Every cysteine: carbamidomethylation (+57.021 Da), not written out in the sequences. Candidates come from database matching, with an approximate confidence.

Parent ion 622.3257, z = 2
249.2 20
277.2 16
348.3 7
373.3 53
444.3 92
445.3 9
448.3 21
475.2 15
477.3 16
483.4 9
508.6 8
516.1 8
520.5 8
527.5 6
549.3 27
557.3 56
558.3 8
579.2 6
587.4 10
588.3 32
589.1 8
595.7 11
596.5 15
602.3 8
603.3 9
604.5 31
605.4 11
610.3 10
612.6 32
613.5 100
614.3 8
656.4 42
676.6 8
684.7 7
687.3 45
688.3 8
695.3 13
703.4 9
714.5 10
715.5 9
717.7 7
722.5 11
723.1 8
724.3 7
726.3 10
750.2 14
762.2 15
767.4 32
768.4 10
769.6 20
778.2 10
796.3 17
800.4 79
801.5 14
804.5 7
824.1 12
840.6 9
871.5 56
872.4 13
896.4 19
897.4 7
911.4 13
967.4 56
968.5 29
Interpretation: DCQALVLAPTR - 0.99
Elemental formula: C52H90N16O17S; Precursor mass error: -1.8 ppm; Bonds covered: 6 of 10; Precursor neutral mass: 1242.637 Da; Residues whose order the peaks leave open: D1-Q3, P9-R11
Labelled peaks:
  613.5 precursor-H2O++
  444.3 y4
  800.4 b7
  557.3 y5
  871.5 b8
  373.3 y3
  687.3 b6
  656.4 y6
  588.3 b5
  769.6 y7
  475.2 b4
  801.5 b7 isotope
  872.4 b8 isotope
  445.3 y4 isotope
  840.6 y8
  688.3 b6 isotope
  558.3 y5 isotope

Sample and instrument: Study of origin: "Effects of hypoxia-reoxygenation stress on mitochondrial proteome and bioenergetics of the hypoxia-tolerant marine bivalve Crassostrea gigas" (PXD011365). The sample material stems from Magallana gigas. Sample conditions: material: gill mitochondria; extract: phosphoprotein-enriched mitochondrial proteins. Proteolytic enzyme: trypsin. Ions fragmented via CID. Expect fragment mass errors of up to 0.5 m/z.